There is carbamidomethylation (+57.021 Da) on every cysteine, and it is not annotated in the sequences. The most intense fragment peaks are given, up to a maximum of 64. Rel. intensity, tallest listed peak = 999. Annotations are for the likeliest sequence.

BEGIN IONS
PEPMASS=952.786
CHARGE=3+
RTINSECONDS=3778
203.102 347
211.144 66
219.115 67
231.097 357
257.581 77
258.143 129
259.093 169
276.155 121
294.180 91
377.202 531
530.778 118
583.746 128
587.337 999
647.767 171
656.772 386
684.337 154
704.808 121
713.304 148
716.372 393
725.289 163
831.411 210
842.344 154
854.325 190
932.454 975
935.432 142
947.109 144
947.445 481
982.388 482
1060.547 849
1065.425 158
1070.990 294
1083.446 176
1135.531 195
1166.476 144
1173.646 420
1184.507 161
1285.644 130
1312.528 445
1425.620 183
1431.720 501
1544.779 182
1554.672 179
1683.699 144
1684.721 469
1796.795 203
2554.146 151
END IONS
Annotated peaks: y2 (276.155) | y3 (377.202) | y5 (587.337) | y6 (716.372) | y7 (831.411) | y8 (932.454) | y9 (1060.547) | y9++ (530.778) | y10 (1173.646) | y12 (1431.720) | y13 (1544.779) | b2 (231.097) | b6 (725.289) | b7 (854.325) | b8 (982.388) | b9 (1083.446) | b11 (1312.528) | b11++ (656.772) | b12 (1425.620) | b12++ (713.304) | b13 (1554.672) | b14 (1683.699) | b14++ (842.344) | b15 (1796.795) | b18++ (1070.990) | y2-H2O (258.143) | y11-NH3 (1285.644) | b9-H2O (1065.425) | b10-H2O (1166.476) | b10-H2O++ (583.746) | b11-H2O++ (647.767) | b12-NH3++ (704.808) | a2 (203.102) | p-NH3+++ (947.109) | internal PI (211.144) | internal EE (259.093)
Peptide call: TEENNHEQTTQIEEIKTDEPITEK
Assignment confidence: very high, 99%
Formula: C118H190N32O50
Monoisotopic mass: 2855.3309 Da
Explained intensity: 84%
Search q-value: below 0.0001
Protein: Uncharacterized protein (MEDL_41114, A0A8S3TCP7)
Protein positions: 34-57
Measured neutral mass: 2855.336 Da
Residues the ladder does not order: T1-E2, E3-H6, T10-Q11, P20-I21, E23-K24

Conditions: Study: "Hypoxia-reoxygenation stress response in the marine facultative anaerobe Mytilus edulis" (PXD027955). The material is from Mytilus edulis. Sample conditions: material: digestive gland mitochondria; extract: phosphoprotein enrichment; treatment: hypoxia-reoxygenation (10 min anoxia, 15 min reoxygenation). Digestion protease: trypsin. The measurements were made on Q Exactive.